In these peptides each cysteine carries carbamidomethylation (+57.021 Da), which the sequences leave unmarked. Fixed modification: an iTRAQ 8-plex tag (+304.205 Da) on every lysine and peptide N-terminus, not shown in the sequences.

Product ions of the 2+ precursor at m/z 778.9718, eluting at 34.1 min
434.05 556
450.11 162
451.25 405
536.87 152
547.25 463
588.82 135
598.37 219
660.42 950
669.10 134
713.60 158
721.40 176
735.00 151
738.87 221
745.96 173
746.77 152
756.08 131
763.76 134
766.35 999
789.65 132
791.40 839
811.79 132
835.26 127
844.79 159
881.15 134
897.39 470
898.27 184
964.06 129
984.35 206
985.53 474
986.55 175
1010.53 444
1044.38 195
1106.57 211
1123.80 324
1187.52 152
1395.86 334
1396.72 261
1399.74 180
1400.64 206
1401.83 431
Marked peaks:
| m/z | ion |
|---|---|
| 434.05 | b1 |
| 451.25 | y1 |
| 547.25 | b2 |
| 598.37 | y2 |
| 660.42 | b3 |
| 766.35 | y4 |
| 791.40 | b4 |
| 897.39 | y5 |
| 898.27 | y5 isotope |
| 1010.53 | y6 |
| 1106.57 | b7 |
| 1123.80 | y7 |
Candidates, best first:
  EILMPAFK | confident
Mods: only the fixed ones; Mass error: +2.1 ppm; Matched intensity: 53%; Backbone bonds with an ion: 6 of 7; Protein: ATP-dependent RNA helicase DBP7 (DBP7, P36120); Location: 595-602; Organism: Saccharomyces cerevisiae; Measured neutral mass: 1555.929 Da; Order not shown by the fragments: P5-A6

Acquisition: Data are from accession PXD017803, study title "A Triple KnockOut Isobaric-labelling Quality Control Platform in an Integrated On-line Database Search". Sample source (organism): Saccharomyces cerevisiae. The study presents a quality control platform for isobaric-tag (TMTpro) quantification built on a Triple Knock-Out yeast digest standard, in which knockout channels reveal ratio compression from ion interference. Labelled standard digests are acquired with different acquisition methods to compare interference and instrument performance. The digestion used trypsin. Fragmentation: CID. Fragments were measured at unit resolution, so match them within 0.5 m/z.